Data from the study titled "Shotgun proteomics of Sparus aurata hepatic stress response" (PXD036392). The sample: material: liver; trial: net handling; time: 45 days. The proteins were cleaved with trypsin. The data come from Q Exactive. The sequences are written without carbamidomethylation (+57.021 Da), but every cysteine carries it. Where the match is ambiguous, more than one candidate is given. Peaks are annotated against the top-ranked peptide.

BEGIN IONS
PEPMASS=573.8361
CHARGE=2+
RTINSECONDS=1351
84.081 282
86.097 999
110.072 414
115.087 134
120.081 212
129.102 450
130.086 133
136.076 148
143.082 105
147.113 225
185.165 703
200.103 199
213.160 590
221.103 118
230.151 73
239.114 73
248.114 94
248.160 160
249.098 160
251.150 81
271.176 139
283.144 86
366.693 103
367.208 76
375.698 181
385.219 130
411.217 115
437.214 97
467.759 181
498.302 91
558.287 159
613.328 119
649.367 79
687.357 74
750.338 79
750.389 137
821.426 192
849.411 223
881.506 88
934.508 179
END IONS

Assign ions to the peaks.
y1 (147.113); y2 (248.160); y3 (385.219); y4 (498.302); y5 (613.328); y6 (750.389); y6 2+ (375.698); y7 (821.426); y7 2+ (411.217); y8 (934.508); y8 2+ (467.759); b2 (213.160); b6 (649.367); y1-H2O (129.102); y1-NH3 (130.086); y2-H2O (230.151); y3-H2O (367.208); y6-H2O 2+ (366.693); b8-H2O (881.506); a2 (185.165); int. HT-H2O (221.103); int. HT (239.114); int. IH (251.150); int. IAHD (437.214); imm(K-NH3) (84.081); imm(L/I) (86.097); imm(H) (110.072)

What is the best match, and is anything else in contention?
IVIAHDIHTK
Certainty: 0.99

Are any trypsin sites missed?
No, none.

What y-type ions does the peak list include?
y1, y2, y3, y4, y5, y6, y7 and y8.

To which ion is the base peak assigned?
m/z 86.097 is labelled imm(L/I), which refers to the immonium ion of leucine or isoleucine.